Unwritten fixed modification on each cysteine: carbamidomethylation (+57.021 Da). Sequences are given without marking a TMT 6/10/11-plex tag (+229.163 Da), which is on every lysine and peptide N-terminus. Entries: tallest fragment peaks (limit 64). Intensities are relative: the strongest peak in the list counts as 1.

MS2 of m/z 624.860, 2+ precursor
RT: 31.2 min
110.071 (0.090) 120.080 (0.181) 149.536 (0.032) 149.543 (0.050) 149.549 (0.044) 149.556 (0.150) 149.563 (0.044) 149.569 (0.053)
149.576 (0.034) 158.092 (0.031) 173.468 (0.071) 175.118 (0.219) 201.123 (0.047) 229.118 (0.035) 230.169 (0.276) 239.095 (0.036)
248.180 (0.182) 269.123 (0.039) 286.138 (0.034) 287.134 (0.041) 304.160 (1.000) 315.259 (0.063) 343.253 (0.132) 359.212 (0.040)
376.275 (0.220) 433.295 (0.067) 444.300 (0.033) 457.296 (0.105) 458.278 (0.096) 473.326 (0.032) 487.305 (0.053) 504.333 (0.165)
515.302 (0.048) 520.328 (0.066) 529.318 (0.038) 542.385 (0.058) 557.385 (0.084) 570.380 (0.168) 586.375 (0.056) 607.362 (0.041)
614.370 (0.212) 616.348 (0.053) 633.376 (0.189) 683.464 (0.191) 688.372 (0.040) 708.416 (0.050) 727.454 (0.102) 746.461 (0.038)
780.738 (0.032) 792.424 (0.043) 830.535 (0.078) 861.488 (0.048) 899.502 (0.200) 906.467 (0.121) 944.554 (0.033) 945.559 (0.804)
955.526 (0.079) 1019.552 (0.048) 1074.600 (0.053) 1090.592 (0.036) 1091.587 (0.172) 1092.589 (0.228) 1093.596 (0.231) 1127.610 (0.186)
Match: LNLLFDER (0.99)
Modifications: only the fixed ones; Calculated mass: 1247.7077 Da; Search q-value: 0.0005; Species: Chaetomium thermophilum; Precursor neutral mass: 1247.705 Da
Assigned peaks: 304.160: y2, 945.559: b6, 230.169: intact tag, 175.118: y1, 683.464: b4, 120.080: imm. F, 570.380: b3, 343.253: b1, 906.467: y7, 457.296: b2, 830.535: b5, 315.259: a1, 542.385: a3, 616.348: precursor-17(2+), 1074.600: b7, 792.424: y6, 287.134: y2-17, 158.092: y1-17

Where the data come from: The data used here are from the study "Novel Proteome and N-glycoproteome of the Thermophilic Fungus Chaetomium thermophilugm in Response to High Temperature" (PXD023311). Source species: Thermochaetoides thermophila. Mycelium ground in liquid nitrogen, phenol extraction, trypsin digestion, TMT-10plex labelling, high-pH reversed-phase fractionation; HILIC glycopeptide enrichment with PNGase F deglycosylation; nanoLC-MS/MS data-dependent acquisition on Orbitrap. Conditions of this sample: strain: CGMCC 3.17990; material: mycelium; medium: CCM medium; time: 3 days growth; temperature: 30, 50 and 55 °C mixed in one TMT set; fraction: 11. Peptides were produced with trypsin as the protease. The fragmentation method was HCD, and the measurements were made on Q Exactive Plus.